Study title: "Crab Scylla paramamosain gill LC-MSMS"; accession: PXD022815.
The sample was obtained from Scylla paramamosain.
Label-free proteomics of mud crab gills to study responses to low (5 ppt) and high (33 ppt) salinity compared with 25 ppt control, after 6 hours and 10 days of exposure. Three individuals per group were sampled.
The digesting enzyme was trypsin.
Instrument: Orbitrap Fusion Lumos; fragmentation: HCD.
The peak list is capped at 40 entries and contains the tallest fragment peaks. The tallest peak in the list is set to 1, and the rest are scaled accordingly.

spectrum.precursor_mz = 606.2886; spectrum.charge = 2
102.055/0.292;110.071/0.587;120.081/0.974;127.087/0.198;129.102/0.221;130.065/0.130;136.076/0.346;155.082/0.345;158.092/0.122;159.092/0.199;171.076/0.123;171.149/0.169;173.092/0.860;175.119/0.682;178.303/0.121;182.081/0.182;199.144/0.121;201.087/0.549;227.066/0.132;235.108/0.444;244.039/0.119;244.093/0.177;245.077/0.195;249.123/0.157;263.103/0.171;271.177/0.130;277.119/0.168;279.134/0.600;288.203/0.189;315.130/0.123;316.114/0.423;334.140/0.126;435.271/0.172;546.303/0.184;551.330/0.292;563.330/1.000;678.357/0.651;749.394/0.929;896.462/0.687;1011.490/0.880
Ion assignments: 175.119 y1, 288.203 y2, 435.271 y3, 563.330 y4, 678.357 y5, 749.394 y6, 896.462 y7, 1011.490 y8, 201.087 b2, 316.114 b3, 158.092 y1-NH3, 271.177 y2-NH3, 546.303 y4-NH3, 173.092 a2, 227.066 internal ED-H2O, 235.108 internal DF-CO, 244.093 internal DQ, 245.077 internal ED, 263.103 internal DF, 315.130 internal ADQ, 334.140 internal DFA, 102.055 Imm-E, 120.081 Imm-F
Possible peptides:
1) AEDFADQFLR 99%
Modified residues: none
Calculated mass: 1210.5619 Da
Intensity explained: 71%
Bond coverage: 8 of 9
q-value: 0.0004
Species: Scylla paramamosain
Observed mass: 1210.563 Da
Residues whose order the peaks leave open: A1-E2